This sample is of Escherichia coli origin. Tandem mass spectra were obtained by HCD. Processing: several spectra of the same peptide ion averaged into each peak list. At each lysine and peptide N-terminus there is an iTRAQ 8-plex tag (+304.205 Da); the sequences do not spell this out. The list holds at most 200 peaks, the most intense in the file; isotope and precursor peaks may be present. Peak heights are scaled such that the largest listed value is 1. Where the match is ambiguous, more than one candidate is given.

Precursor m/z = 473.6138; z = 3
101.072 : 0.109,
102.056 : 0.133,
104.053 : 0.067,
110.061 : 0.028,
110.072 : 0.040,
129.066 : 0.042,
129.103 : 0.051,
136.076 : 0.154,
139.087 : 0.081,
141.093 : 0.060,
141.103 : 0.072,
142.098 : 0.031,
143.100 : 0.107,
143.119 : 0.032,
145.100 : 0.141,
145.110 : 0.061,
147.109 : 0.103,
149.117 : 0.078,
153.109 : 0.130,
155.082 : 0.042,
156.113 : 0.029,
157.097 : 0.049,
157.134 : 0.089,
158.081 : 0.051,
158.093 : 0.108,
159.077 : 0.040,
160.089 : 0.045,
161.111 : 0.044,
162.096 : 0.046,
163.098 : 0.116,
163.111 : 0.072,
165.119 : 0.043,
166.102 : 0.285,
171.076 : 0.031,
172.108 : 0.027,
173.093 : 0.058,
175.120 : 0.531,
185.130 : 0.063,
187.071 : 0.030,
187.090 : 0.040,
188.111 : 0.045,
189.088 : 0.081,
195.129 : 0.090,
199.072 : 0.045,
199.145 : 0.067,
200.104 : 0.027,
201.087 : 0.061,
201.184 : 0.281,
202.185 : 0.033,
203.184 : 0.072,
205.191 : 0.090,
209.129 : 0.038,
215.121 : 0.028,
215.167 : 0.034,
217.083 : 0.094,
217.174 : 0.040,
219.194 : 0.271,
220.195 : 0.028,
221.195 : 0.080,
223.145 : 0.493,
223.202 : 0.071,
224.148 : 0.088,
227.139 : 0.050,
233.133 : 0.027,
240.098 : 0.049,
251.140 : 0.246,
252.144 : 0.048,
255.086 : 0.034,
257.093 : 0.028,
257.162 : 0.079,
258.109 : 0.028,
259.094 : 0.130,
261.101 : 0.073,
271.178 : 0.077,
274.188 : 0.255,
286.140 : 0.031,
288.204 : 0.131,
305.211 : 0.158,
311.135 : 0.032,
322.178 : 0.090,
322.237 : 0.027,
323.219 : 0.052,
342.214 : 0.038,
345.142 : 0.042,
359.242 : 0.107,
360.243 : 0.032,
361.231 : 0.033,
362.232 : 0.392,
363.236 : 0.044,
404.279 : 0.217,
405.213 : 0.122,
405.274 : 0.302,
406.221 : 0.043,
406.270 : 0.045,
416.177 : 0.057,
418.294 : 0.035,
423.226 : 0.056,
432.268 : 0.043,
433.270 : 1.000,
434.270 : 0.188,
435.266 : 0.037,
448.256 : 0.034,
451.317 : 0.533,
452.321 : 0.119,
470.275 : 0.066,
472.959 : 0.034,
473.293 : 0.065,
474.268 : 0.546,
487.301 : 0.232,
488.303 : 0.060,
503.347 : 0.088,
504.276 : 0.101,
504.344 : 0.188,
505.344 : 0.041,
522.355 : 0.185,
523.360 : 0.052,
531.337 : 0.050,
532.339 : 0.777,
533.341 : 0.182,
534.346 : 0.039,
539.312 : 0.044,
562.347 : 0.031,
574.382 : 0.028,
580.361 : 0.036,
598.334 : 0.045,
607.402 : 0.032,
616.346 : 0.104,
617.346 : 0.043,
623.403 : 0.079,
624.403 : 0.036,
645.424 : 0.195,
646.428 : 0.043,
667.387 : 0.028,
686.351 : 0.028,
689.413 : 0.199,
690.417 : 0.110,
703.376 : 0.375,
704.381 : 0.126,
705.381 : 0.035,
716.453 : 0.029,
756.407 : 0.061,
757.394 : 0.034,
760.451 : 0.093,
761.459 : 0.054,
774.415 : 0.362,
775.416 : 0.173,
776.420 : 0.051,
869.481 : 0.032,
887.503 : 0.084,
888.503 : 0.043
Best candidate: GAVLASEQALR
Confidence: almost certain
Elemental formula: C54[13C]7H107N18[15N]O19
Theoretical neutral mass: 1417.8196 Da
Matched intensity: 46%
Backbone bonds with an ion: 10 of 10
Protein: NH(3)-dependent NAD(+) synthetase (nadE, P18843)
Protein positions: 113-123
Species: Escherichia coli
Order not shown by the fragments: none
What each peak is: 101.072 immonium Q, 102.056 immonium E, 157.134 LA-CO internal, 158.093 y1-NH3, 159.077 AS internal, 172.108 QA-CO internal, 175.120 y1, 185.130 LA internal, 189.088 SE-CO internal, 199.072 SE-H2O internal, 200.104 QA internal, 217.083 SE internal, 240.098 EQ-H2O internal, 258.109 EQ internal, 271.178 y2-NH3, 288.204 y2, 305.211 intact tag, 342.214 y3-NH3, 345.142 SEQ internal, 359.242 y3, 360.243 y3 iso1, 362.232 b1, 363.236 b1 iso1, 405.274 a2, 416.177 ASEQ internal, 433.270 b2, 434.270 b2 iso1, 470.275 y4-NH3, 487.301 y4, 488.303 y4 iso1, 504.344 a3, 505.344 a3 iso1, 532.339 b3, 533.341 b3 iso1, 534.346 b3 iso2, 598.334 y5-H2O, 616.346 y5, 617.346 y5 iso1, 645.424 b4, 646.428 b4 iso1, 686.351 y6-NH3, 703.376 y6, 704.381 y6 iso1, 705.381 y6 iso2, 716.453 b5, 756.407 y7-H2O, 757.394 y7-NH3, 774.415 y7, 775.416 y7 iso1, 776.420 y7 iso2, 869.481 y8-H2O, 887.503 y8, 888.503 y8 iso1